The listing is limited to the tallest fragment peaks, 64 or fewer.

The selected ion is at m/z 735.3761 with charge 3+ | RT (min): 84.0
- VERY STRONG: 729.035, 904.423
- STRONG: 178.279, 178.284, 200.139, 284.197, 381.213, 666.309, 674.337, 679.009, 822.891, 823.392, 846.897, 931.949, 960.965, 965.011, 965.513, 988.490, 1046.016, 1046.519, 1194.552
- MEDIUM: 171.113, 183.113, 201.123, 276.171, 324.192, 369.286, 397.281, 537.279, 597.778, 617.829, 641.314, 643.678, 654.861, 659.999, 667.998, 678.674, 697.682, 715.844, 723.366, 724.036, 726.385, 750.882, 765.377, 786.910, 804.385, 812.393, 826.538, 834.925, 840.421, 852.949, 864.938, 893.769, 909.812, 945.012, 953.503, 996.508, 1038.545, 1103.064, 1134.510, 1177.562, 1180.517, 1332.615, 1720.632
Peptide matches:
1. IGLIYDVVHDELYHAFSGR, probability 0.99
Modifications: none
Error: +0.1 ppm
Intensity explained: 44%
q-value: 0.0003
Source protein: Inositol-1-monophosphatase (suhB, Q45499)
Protein positions: 116-134
Organism: Bacillus subtilis
Stretches of unproven order: D10-Y13, A15-R19
Identified fragments: b2+ at 171.113, b3+ at 284.197, a4+ at 369.286, b4+ at 397.281, y5+ at 537.279, y10++ at 597.778, y11++ at 666.309, y6+ at 674.337, y17+++ at 678.674, y17+++ isotope at 679.009, y18+++ at 697.682, y12++ at 715.844, y13++ at 765.377, y14++ at 822.891, y14++ isotope at 823.392, y15++ at 904.423, y16++ at 960.965, y18++ at 1046.016, y18++ isotope at 1046.519, y10+ at 1194.552

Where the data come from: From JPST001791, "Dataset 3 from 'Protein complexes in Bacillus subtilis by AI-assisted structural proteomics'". Derived from Bacillus subtilis subsp. subtilis str. 168. Sample details: strain: 168; material: cells, soluble proteome; treatment: in-cell crosslinking with DSSO; extract: crosslinked peptides enriched by cation exchange and size exclusion chromatography. The enzyme used for digestion was trypsin. For these measurements the instrument was Orbitrap Fusion Lumos.